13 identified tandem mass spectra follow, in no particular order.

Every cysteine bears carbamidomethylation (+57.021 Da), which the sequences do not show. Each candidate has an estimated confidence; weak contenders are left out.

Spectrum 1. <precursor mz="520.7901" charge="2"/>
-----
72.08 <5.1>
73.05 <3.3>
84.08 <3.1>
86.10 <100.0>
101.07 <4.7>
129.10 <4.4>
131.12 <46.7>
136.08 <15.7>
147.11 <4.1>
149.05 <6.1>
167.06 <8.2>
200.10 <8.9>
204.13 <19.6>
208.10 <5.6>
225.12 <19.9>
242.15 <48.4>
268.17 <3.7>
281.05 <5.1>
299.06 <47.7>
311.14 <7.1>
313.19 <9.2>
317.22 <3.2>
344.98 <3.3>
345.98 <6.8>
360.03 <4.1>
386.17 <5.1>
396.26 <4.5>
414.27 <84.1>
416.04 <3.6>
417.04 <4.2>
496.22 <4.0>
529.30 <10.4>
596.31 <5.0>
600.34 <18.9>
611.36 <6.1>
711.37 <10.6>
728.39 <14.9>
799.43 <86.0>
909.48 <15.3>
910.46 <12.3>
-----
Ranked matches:
1) LQAQADPLGK, firm, 99%
Mods: none | Cleavages seen: 8 of 9
Fragment annotation: 84.08: immonium K-NH3; 86.10: immonium L/I; 101.07: immonium Q; 129.10: y1-H2O; 147.11: y1; 200.10: internal QA; 204.13: y2; 225.12: b2-NH3; 242.15: b2; 268.17: internal PLG; 313.19: b3; 317.22: y3; 386.17: internal AQAD; 396.26: y4-H2O; 414.27: y4; 529.30: y5; 600.34: y6; 711.37: y7-NH3; 728.39: y7; 799.43: y8; 909.48: y9-H2O; 910.46: y9-NH3

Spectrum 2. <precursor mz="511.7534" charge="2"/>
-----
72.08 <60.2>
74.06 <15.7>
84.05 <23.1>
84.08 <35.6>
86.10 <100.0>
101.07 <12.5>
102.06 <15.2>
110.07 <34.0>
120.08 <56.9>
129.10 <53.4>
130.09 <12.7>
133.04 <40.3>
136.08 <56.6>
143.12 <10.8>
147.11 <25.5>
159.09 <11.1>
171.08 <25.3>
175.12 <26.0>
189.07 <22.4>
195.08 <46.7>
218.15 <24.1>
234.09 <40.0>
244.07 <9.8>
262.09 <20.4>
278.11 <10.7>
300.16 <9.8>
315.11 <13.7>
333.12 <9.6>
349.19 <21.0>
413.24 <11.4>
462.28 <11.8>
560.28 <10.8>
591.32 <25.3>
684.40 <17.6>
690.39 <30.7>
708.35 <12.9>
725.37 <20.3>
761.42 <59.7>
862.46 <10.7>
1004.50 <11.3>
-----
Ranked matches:
1) CTAVELMAK, firm, 99%
Mods: only the fixed ones | Cleavages seen: 7 of 8
Fragment annotation: 72.08: immonium V; 74.06: immonium T; 84.05: immonium E-H2O; 84.08: immonium K-NH3; 86.10: immonium L/I; 102.06: immonium E; 129.10: y1-H2O; 130.09: y1-NH3; 133.04: a1; 147.11: y1; 218.15: y2; 234.09: a2; 244.07: b2-H2O; 262.09: b2; 300.16: internal AVE; 315.11: b3-H2O; 333.12: b3; 349.19: y3; 413.24: internal AVEL; 462.28: y4; 591.32: y5; 690.39: y6; 761.42: y7

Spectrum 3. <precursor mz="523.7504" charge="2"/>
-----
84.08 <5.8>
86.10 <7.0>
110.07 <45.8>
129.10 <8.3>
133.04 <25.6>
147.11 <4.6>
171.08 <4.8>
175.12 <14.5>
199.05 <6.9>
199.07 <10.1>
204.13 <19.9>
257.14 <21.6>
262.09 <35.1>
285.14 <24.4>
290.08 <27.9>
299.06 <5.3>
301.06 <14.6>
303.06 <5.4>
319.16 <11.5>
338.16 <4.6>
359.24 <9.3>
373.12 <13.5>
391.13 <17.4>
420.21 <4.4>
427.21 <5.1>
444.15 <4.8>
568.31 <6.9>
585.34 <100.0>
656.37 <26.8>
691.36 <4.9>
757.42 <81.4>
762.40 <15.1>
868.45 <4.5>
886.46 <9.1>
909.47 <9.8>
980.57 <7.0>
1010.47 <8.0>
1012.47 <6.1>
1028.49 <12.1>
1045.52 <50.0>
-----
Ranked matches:
1) CETAPEAIR, firm, 99%
Mods: only the fixed ones | Cleavages seen: 6 of 8
Fragment annotation: 86.10: immonium L/I; 133.04: a1; 175.12: y1; 262.09: a2; 290.08: b2; 359.24: y3; 373.12: b3-H2O; 391.13: b3; 444.15: b4-H2O; 568.31: y5-NH3; 585.34: y5; 656.37: y6; 757.42: y7; 868.45: y8-H2O; 886.46: y8

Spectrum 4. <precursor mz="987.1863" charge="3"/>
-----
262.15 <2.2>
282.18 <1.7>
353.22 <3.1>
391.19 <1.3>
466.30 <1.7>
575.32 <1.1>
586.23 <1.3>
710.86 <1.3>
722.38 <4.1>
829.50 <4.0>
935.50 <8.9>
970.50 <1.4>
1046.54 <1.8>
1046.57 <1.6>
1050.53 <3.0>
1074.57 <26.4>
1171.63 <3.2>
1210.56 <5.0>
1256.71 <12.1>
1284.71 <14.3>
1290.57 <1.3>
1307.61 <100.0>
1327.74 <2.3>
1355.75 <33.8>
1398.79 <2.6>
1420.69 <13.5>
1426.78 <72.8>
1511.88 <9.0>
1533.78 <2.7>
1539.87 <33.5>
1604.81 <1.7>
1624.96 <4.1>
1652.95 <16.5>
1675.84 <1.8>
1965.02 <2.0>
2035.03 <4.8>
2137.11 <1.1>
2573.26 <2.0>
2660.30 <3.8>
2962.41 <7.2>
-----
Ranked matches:
1) VGVEAVRPEHPLAALLPCDNVFAIESR, firm, 99%
Mods: only the fixed ones | Cleavages seen: 14 of 26
Fragment annotation: 262.15: y2; 282.18: internal PLA; 353.22: internal PLAA; 391.19: y3; 466.30: internal PLAAL; 575.32: y5; 586.23: internal PCDNV; 722.38: y6; 935.50: y8; 1046.57: a10; 1050.53: y9; 1074.57: b10; 1171.63: b11; 1210.56: y10; 1256.71: a12; 1284.71: b12; 1290.57: y11-NH3; 1307.61: y11; 1327.74: a13; 1355.75: b13; 1398.79: a14; 1420.69: y12; 1426.78: b14; 1511.88: a15; 1533.78: y13; 1539.87: b15; 1604.81: y14; 1624.96: a16; 1652.95: b16; 1675.84: y15

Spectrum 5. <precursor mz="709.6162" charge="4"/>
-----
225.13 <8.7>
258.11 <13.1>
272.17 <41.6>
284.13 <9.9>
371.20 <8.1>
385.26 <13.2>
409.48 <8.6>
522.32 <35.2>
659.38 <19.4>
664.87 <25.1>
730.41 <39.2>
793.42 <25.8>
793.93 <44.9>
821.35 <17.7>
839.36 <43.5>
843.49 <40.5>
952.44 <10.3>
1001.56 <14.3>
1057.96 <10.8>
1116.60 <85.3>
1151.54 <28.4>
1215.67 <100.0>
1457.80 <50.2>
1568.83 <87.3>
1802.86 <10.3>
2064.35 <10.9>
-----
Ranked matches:
1) SGPGETFYLQAVQEIVDSALAHHIPR, firm, 99%
Mods: none | Cleavages seen: 15 of 25
Fragment annotation: 258.11: internal QE; 272.17: y2; 284.13: internal PGE; 385.26: y3; 522.32: y4; 659.38: y5; 664.87: y12^2+; 730.41: y6; 793.42: y14^2+; 821.35: b8-H2O; 839.36: b8; 843.49: y7; 952.44: b9; 1001.56: y9; 1116.60: y10; 1151.54: b11; 1215.67: y11; 1457.80: y13; 1568.83: y14-NH3

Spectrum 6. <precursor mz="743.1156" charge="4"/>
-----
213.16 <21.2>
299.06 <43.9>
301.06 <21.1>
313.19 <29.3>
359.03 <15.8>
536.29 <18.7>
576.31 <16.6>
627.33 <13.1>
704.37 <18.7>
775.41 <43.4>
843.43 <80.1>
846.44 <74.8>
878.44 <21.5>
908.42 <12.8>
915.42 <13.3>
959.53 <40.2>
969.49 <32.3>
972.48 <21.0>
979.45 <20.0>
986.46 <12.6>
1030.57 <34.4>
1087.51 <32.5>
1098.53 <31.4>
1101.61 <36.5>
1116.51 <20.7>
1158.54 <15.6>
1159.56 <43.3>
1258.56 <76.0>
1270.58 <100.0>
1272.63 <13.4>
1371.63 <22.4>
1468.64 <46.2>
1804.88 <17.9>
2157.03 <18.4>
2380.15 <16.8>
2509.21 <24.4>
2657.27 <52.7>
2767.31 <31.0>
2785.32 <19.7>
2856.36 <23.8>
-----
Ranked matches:
1) LAQMQQLSHQTDESEAAAAIAAQTGDRK, good, 90%
Mods: none | Cleavages seen: 12 of 27
Fragment annotation: 313.19: b3; 576.31: y5; 704.37: y6; 775.41: y7; 846.44: y8; 959.53: y9; 1030.57: y10; 1101.61: y11; 1804.88: y18; 2157.03: y21; 2380.15: y23-H2O; 2509.21: y24-NH3; 2657.27: y25; 2767.31: y26-H2O; 2785.32: y26; 2856.36: y27

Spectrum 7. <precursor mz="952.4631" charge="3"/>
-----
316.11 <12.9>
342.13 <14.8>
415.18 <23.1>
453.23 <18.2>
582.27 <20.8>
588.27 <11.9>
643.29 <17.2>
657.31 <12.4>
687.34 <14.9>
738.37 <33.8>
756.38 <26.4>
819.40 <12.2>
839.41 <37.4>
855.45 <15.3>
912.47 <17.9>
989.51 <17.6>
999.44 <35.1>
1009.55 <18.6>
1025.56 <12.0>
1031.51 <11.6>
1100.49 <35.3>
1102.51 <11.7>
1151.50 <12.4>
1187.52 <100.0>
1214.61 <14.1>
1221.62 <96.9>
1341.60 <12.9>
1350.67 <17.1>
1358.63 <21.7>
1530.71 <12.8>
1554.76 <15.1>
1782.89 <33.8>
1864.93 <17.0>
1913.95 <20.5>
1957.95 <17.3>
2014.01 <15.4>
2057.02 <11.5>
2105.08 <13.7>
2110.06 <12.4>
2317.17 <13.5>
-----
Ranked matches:
1) ASPEDFVVVEDLGFEPDGEGEHILVR, good, 90%
Mods: none | Cleavages seen: 6 of 25
Fragment annotation: 316.11: internal EGE; 342.13: internal PED; 415.18: internal EDLG; 588.27: internal PEDFV; 687.34: internal PEDFVV; 1009.55: y9; 1221.62: y11; 1350.67: y12; 1554.76: y14; 1782.89: y16; 2110.06: y19

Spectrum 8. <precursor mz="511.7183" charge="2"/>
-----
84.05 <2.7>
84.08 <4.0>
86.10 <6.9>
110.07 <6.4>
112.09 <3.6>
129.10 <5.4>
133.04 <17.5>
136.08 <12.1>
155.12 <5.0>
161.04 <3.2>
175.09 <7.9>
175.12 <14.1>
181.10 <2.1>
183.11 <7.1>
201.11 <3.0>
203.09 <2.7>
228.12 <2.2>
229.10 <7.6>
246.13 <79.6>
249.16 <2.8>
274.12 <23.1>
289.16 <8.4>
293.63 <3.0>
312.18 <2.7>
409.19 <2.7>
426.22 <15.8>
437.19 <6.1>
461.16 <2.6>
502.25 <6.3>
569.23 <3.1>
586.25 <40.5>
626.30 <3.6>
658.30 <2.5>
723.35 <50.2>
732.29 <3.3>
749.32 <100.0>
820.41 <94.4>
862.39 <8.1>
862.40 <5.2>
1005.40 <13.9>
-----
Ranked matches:
1) CLYCHNR, firm, 99%
Mods: only the fixed ones | Cleavages seen: 6 of 6
Fragment annotation: 86.10: immonium L/I; 110.07: immonium H; 112.09: immonium R-NH3; 133.04: a1; 136.08: immonium Y; 175.12: y1; 246.13: a2; 274.12: b2; 289.16: y2; 293.63: y4^2+; 409.19: a3; 426.22: y3; 437.19: b3; 461.16: internal YCH; 569.23: y4-NH3; 586.25: y4; 732.29: y5-NH3; 749.32: y5; 862.40: y6

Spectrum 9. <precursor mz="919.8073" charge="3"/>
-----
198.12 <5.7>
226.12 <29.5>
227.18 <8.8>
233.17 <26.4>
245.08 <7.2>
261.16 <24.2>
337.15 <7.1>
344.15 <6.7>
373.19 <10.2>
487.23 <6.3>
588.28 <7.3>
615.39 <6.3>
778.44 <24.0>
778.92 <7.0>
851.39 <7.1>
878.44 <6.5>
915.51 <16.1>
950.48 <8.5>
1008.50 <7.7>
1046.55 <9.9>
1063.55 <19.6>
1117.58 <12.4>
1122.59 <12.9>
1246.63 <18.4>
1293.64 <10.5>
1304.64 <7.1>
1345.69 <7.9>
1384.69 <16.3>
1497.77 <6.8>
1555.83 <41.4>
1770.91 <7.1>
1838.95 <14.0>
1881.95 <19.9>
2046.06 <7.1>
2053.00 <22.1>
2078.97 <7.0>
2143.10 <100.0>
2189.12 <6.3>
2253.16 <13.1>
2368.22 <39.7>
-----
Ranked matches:
1) FIEPQPFQNTPLVEAMHYGALLGGK, firm, 99%
Mods: none | Cleavages seen: 11 of 24
Fragment annotation: 198.12: internal PQ-CO; 226.12: internal PQ; 227.18: internal LL; 233.17: a2; 261.16: b2; 373.19: internal QPF; 487.23: internal PFQN; 588.28: internal PFQNT; 915.51: y9; 1046.55: y10; 1117.58: y11; 1246.63: y12; 1345.69: y13; 1555.83: y15; 1770.91: y17; 1881.95: y18-NH3; 2046.06: y19; 2143.10: y20; 2253.16: y21-H2O; 2368.22: y22

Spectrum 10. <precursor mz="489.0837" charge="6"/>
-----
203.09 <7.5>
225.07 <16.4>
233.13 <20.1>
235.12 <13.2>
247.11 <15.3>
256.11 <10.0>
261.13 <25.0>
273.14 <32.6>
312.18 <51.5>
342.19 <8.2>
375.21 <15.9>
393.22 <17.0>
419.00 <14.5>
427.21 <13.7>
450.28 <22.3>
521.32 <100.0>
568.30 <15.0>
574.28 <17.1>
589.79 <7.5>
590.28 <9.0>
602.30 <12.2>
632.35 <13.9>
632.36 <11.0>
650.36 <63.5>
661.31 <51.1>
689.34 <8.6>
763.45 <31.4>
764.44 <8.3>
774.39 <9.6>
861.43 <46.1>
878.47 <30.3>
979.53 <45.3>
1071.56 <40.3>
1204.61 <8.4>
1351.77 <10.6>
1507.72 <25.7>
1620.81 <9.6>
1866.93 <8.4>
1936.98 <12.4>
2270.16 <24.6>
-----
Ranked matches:
1) NWVM(+15.99)IPHVTHFDKTDITDLEAFRK, good, 90%
Mods: oxidation on M4 | Cleavages seen: 8 of 23
Fragment annotation: 233.13: internal M(+15.99)I-CO; 235.12: internal PH; 247.11: internal VM(+15.99); 261.13: internal M(+15.99)I; 273.14: a2; 450.28: y3; 521.32: y4; 632.35: y5-H2O; 650.36: y5; 763.45: y6; 878.47: y7; 979.53: y8; 1936.98: y16; 2270.16: y19

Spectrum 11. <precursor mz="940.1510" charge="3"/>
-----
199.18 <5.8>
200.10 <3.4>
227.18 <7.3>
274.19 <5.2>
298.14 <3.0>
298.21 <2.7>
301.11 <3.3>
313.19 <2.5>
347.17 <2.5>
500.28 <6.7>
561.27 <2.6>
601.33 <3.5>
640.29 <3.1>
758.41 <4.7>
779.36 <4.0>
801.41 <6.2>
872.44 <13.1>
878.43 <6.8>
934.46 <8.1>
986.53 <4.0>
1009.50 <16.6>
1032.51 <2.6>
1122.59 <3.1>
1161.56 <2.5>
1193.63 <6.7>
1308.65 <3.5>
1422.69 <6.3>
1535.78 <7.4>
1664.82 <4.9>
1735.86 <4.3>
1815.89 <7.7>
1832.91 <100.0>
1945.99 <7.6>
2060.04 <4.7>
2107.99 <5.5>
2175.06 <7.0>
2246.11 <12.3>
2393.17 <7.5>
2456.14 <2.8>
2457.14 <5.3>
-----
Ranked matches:
1) LLAQFADNIPAELNDALHAEATPEVR, firm, 99%
Mods: none | Cleavages seen: 21 of 25
Fragment annotation: 199.18: a2; 200.10: internal AQ; 227.18: b2; 274.19: y2; 298.14: internal PAE; 298.21: b3; 301.11: internal ADN; 313.19: internal LAQ; 347.17: internal AQF; 500.28: y4; 601.33: y5; 640.29: internal PAELND; 801.41: y7; 872.44: y8; 986.53: b9; 1009.50: y9; 1122.59: y10; 1193.63: y11; 1308.65: y12; 1422.69: y13; 1535.78: y14; 1664.82: y15; 1735.86: y16; 1815.89: y17-NH3; 1832.91: y17; 1945.99: y18; 2060.04: y19; 2175.06: y20; 2246.11: y21; 2393.17: y22

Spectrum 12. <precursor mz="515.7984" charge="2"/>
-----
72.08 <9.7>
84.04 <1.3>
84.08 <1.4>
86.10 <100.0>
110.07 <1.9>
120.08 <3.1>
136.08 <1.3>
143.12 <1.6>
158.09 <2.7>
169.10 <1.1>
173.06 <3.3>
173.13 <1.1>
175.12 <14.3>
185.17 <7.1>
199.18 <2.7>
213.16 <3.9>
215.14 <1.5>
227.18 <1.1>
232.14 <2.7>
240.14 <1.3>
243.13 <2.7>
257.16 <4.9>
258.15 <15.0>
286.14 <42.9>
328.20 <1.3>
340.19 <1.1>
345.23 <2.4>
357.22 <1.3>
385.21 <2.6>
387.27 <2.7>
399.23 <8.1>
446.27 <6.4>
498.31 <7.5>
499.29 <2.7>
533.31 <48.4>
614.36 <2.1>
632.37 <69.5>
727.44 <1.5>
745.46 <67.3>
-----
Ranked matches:
1) DGIIVSTLGR, firm, 99%
Mods: none | Cleavages seen: 8 of 9
Fragment annotation: 72.08: immonium V; 86.10: immonium L/I; 158.09: y1-NH3; 173.06: b2; 175.12: y1; 185.17: internal IV-CO; 199.18: internal II-CO; 213.16: internal IV; 215.14: internal TL; 227.18: internal II; 232.14: y2; 258.15: a3; 286.14: b3; 328.20: y3-NH3; 345.23: y3; 399.23: b4; 446.27: y4; 533.31: y5; 614.36: y6-H2O; 632.37: y6; 727.44: y7-H2O; 745.46: y7

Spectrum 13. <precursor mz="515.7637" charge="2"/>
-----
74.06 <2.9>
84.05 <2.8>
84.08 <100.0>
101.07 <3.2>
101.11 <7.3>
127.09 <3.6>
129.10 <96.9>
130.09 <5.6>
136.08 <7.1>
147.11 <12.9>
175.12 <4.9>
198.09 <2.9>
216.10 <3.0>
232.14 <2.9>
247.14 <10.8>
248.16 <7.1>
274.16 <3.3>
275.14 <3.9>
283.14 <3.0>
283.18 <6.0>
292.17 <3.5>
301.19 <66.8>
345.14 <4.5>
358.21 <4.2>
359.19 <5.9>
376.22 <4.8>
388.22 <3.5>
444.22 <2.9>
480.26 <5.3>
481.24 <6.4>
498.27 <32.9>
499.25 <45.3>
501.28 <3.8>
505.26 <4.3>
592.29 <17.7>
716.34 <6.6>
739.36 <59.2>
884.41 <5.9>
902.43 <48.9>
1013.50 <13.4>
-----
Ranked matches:
1) KYFSEQTK, firm, 99%
Mods: none | Cleavages seen: 7 of 7
Fragment annotation: 74.06: immonium T; 84.05: immonium E-H2O; 84.08: immonium K-NH3; 101.07: immonium Q; 101.11: a1; 129.10: y1-H2O; 130.09: y1-NH3; 136.08: immonium Y; 147.11: y1; 248.16: y2; 274.16: b2-H2O; 275.14: b2-NH3; 292.17: b2; 345.14: internal SEQ; 358.21: y3-H2O; 359.19: y3-NH3; 376.22: y3; 505.26: y4; 592.29: y5; 739.36: y6; 884.41: b7; 902.43: y7

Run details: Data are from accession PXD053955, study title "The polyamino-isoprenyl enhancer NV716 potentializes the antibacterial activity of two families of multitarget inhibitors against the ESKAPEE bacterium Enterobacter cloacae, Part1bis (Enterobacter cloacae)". The sample is from Enterobacter cloacae. Peptides were generated by digestion with trypsin. The spectra were recorded on Q Exactive Plus. Peaks come from MaxQuant's processed lists, in which most multiply charged fragments are given as 1+.